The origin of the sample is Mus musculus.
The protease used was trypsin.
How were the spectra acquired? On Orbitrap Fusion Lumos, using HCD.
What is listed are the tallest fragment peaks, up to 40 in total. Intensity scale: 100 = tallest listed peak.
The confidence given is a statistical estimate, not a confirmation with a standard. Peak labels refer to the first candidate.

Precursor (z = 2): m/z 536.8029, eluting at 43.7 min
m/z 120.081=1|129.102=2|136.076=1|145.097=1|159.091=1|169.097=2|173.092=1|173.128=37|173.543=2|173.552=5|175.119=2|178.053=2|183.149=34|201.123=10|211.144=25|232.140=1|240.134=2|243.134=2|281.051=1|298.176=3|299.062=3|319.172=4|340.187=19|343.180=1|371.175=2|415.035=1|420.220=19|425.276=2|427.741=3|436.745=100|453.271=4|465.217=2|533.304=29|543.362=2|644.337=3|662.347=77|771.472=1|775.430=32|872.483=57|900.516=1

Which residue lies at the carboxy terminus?
R, arginine.

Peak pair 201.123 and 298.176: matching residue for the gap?
gap=97.053; residue=proline (P); residue mass=97.053

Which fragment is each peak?
a2	173.128
y1	175.119
int LP-CO	183.149
b2	201.123
int LP	211.144
y2	232.140
int LE	243.134
b3	298.176
y3	319.172
int PLE	340.187
y4	420.220
y8-H2O++	427.741
y8++	436.745
int LPLE	453.271
y5	533.304
y6-H2O	644.337
y6	662.347
y7	775.430
y8	872.483

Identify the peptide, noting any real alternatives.
SLPLEITSGR, near certain

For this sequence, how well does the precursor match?
Calc. m/z 536.8035, error -1.1 ppm.

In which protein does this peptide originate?
Myosin IF (Myo1f, Q8CG29), residues 966 to 975.

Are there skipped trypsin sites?
None present.